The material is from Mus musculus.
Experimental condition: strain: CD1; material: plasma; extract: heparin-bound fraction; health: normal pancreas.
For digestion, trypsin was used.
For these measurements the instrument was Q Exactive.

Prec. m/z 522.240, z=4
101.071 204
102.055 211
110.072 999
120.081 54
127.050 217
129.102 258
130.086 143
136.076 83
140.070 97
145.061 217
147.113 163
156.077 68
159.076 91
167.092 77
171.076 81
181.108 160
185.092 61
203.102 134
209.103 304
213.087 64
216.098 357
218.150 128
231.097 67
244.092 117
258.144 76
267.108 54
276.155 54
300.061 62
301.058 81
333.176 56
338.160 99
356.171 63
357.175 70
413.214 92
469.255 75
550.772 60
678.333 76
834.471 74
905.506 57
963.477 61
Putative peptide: [Carbamidomethyl]-DAETEQGPTHGHGWLHEK (confidence 0.35)
Measured neutral mass: 2084.931 Da
Marked peaks: y1 = 147.113; y2 = 276.155; y3 = 413.214; y8 = 963.477; y9(2+) = 550.772; y12(2+) = 678.333; b2 = 244.092; y1-H2O = 129.102; y1-NH3 = 130.086; y2-H2O = 258.144; a1 = 145.061; a2 = 216.098; int. ET-CO = 203.102; int. ET-H2O = 213.087; int. ET = 231.097; int. HE = 267.108; immonium Q = 101.071; immonium E = 102.055; immonium H = 110.072